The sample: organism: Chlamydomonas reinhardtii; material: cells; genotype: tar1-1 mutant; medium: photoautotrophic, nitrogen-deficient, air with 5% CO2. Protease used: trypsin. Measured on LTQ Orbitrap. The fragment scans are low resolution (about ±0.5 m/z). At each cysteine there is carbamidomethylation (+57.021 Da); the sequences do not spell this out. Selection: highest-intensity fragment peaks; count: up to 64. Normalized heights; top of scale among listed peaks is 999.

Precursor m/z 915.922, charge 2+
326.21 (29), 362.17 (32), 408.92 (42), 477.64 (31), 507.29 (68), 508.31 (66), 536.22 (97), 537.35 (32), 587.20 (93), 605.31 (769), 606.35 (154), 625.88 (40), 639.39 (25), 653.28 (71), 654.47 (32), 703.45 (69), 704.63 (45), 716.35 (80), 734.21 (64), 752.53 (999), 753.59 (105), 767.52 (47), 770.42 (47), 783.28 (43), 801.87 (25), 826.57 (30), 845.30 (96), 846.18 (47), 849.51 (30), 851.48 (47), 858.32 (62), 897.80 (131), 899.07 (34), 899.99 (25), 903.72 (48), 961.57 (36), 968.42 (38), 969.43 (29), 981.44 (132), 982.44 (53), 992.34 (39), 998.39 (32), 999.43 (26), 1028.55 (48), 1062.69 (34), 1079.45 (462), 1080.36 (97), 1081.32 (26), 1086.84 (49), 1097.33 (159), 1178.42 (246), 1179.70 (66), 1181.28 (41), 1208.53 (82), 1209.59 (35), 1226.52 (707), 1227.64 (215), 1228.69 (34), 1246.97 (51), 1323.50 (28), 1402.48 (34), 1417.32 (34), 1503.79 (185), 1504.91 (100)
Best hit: VVEPEVVSEEEPPS(ph)PK
Probability correct: 99%
Molecular formula: C77H124N17O32P; Measured neutral mass: 1829.829 Da; Order not shown by the fragments: V1-E3, P4-E5, P13-K16
Matched peaks: 605.31 is y_5 | 734.21 is y_6 | 992.34 is y_8 | 1079.45 is y_9 | 1178.42 is y_10 | 639.39 is y_11(2+) | 1503.79 is y_13 | 653.28 is b_6 | 968.42 is b_9 | 1097.33 is b_10 | 1226.52 is b_11 | 1323.50 is b_12 | 507.29 is y_5-H3PO4 | 587.20 is y_5-H2O | 716.35 is y_6-H2O | 845.30 is y_7-H2O | 981.44 is y_9-H3PO4 | 1179.70 is y_11-H3PO4 | 536.22 is b_5-H2O | 1208.53 is b_11-H2O | 752.53 is b_7 or y_13(2+) | 537.35 is b_5-H2O+i | 606.35 is y_5+i | 654.47 is b_6+i | 846.18 is y_7-H2O+i | 969.43 is b_9+i | 982.44 is y_9-H3PO4+i | 1209.59 is b_11-H2O+i | 1227.64 is b_11+i | 1504.91 is y_13+i